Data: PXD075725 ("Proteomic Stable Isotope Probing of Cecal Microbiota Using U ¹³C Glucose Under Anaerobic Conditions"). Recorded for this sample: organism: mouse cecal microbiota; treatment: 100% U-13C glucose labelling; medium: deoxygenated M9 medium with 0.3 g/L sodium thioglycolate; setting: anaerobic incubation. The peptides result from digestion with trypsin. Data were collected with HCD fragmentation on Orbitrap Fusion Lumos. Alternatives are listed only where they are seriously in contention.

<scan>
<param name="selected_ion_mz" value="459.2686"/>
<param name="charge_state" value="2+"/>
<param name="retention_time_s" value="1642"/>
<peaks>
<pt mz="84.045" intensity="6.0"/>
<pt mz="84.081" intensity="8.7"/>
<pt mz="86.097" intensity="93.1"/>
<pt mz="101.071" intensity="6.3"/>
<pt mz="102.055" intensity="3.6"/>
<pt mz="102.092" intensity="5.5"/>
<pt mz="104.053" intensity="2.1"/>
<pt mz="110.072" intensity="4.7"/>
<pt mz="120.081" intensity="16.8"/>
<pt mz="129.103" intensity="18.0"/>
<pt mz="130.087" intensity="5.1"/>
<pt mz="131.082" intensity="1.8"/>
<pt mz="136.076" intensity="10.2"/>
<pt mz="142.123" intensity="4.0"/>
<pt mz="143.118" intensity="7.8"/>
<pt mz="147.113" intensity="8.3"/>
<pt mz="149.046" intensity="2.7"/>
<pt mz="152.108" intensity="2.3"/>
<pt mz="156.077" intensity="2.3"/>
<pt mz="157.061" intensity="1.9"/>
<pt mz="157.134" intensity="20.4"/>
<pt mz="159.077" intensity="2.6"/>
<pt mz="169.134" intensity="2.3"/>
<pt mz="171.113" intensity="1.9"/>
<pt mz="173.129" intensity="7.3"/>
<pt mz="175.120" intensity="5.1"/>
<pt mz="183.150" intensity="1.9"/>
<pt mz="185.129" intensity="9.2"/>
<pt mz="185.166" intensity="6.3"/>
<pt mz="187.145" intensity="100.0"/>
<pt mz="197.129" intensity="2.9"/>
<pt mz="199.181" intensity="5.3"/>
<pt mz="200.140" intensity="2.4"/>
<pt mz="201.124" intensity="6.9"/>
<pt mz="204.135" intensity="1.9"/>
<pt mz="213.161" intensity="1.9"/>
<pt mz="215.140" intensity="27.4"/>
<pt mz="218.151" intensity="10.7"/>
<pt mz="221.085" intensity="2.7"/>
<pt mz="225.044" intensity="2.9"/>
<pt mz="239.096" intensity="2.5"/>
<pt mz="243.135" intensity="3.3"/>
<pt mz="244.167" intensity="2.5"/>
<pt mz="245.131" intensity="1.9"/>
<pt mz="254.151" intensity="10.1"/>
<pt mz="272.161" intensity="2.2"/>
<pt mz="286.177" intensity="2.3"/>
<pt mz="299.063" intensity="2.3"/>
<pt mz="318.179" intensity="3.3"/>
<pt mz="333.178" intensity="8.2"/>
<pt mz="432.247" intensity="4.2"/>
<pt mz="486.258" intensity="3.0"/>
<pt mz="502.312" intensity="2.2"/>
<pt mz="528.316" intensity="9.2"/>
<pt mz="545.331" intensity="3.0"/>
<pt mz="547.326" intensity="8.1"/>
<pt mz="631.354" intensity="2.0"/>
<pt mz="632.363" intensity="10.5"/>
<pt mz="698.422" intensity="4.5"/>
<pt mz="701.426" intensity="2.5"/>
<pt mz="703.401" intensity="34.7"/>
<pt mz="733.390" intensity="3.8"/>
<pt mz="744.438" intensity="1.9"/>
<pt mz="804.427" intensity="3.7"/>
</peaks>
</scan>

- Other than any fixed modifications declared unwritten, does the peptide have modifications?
  No, none.

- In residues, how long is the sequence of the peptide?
  Residues: 9.

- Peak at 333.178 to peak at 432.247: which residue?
  The step is 99.069; valine (V) has residue mass 99.068 and matches it.

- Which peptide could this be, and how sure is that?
  TLASLVDAK (prob. 99%)

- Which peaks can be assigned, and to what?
  imm K-NH3 at 84.081, imm L/I at 86.097, y1-H2O at 129.103, y1-NH3 at 130.087, AS-CO internal at 131.082, y1 at 147.113, LA-CO internal at 157.134, AS internal at 159.077, LA internal at 185.129, LV-CO internal at 185.166, a2 at 187.145, b2-H2O at 197.129, y2-H2O at 200.140, y2-NH3 at 201.124, LV internal at 213.161, b2 at 215.140, y2 at 218.151, LAS-H2O internal at 254.151, LAS internal at 272.161, b3 at 286.177, y3 at 333.178, y4 at 432.247, y5 at 545.331, y6 at 632.363, y7 at 703.401

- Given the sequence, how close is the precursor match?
  Expected m/z 459.2687; deviation -0.3 ppm.

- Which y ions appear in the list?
  y1, y2, y3, y4, y5, y6 and y7.